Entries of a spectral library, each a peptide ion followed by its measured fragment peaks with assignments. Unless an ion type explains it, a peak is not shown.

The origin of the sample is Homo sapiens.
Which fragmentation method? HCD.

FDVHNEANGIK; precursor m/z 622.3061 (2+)
<peaks>
110.072 <24> "Imm-H"
120.081 <11> "Imm-F"
129.102 <19> "y1-H2O"
130.086 <21> "y1-NH3"
147.113 <32> "y1"
235.109 <7> "a2"
237.135 <35> "VH internal"
243.108 <4> "ANG internal"
252.110 <4> "HN internal"
260.196 <4> "y2"
263.103 <32> "b2"
317.219 <11> "y3"
351.178 <4> "VHN internal"
362.174 <3> "b3"
431.261 <6> "y4"
441.726 <19> "y8++"
471.236 <16> "a4"
491.258 <29> "y9++"
499.230 <23> "b4"
502.298 <23> "y5"
548.766 <4> "y10++"
613.799 <11> "prec-NH3++"
631.343 <28> "y6"
728.360 <13> "y7-NH3"
742.322 <6> "b6"
745.383 <100> "y7"
882.440 <32> "y8"
984.420 <18> "b9"
1097.502 <15> "b10"
</peaks>
Assignment confidence: 0.99

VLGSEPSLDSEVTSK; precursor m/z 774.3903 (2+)
<peaks>
185.165 <55> "a2"
213.159 <29> "b2"
234.143 <5> "y2"
256.092 <6> "GSE-H2O internal"
270.181 <7> "b3"
274.101 <4> "GSE internal"
335.193 <14> "y3"
357.211 <5> "b4"
387.185 <7> "LGSE internal"
468.243 <14> "b5-H2O"
486.261 <8> "b5"
531.770 <32> "y10++"
650.331 <7> "y6"
724.850 <7> "y14++"
765.364 <7> "y7"
878.436 <6> "y8"
1044.512 <6> "y10-H2O"
1062.527 <100> "y10"
1173.550 <5> "y11-H2O"
1191.566 <6> "y11"
1192.567 <6> "y11 13C"
1335.622 <37> "y13"
</peaks>
Assignment confidence: 0.99

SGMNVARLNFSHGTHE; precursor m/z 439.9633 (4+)
<peaks>
102.056 <19> "Imm-E"
104.054 <85> "Imm-M"
110.072 <100> "Imm-H"
117.067 <42> "a2"
120.082 <73> "Imm-F"
130.051 <11> "y1-H2O"
143.119 <19> "VA-CO internal"
145.062 <33> "b2"
148.061 <27> "y1"
161.075 <36> "GM-CO internal"
171.114 <15> "VA internal"
189.070 <15> "GM internal"
246.092 <15> "MN internal"
285.121 <41> "y2"
290.628 <17> "y5++"
303.113 <9> "GMN internal"
334.145 <9> "y6++"
386.172 <11> "y3"
423.545 <12> "y11+++"
443.191 <31> "y4"
456.566 <11> "y12+++"
494.583 <21> "y13+++"
538.265 <9> "y14+++"
580.251 <26> "y5"
634.812 <43> "y11++"
667.285 <14> "y6"
684.347 <27> "y12++"
732.359 <12> "y13-H2O++"
732.858 <14> "y13-NH3++"
741.369 <66> "y13++"
</peaks>
Assignment confidence: 0.99

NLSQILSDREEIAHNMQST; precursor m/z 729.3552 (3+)
<peaks>
183.113 <20> "LS-H2O internal"
189.087 <8> "y2-H2O"
200.140 <100> "a2"
201.123 <9> "LS internal"
211.107 <8> "b2-NH3"
216.098 <15> "SQ internal"
228.134 <44> "b2"
242.150 <6> "QI internal"
297.156 <7> "b3-H2O"
315.165 <6> "b3"
717.291 <11> "y6"
759.339 <6> "y13++"
788.331 <9> "y7"
803.904 <6> "b14++"
807.357 <6> "y14-NH3++"
815.877 <16> "y14++"
860.934 <8> "b15++"
863.418 <6> "y15-H2O++"
872.414 <13> "y15++"
927.942 <7> "y16-NH3++"
936.446 <11> "y16++"
970.958 <7> "y17-H2O++"
971.459 <21> "y17-NH3++"
979.965 <57> "y17++"
1380.685 <6> "b12-H2O"
</peaks>
Assignment confidence: 0.99

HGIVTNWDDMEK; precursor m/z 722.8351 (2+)
<peaks>
102.056 <10> "Imm-E"
104.054 <9> "Imm-M"
110.072 <100> "Imm-H"
129.103 <43> "y1-H2O"
130.087 <24> "y1-NH3"
147.114 <44> "y1"
171.113 <9> "GI internal"
195.089 <75> "b2"
201.124 <8> "VT internal"
216.099 <8> "TN internal"
258.146 <24> "y2-H2O"
276.156 <17> "y2"
290.163 <30> "b3-H2O"
308.173 <44> "b3"
407.195 <15> "y3"
407.241 <27> "b4"
522.223 <26> "y4"
622.334 <12> "b6"
637.250 <10> "y5"
713.822 <17> "prec-H2O++"
823.328 <11> "y6"
923.430 <9> "b8"
937.374 <9> "y7"
1038.439 <48> "y8"
1137.491 <27> "y9"
1250.587 <16> "y10"
1298.540 <11> "b11"
1307.596 <34> "y11"
</peaks>
Assignment confidence: 0.99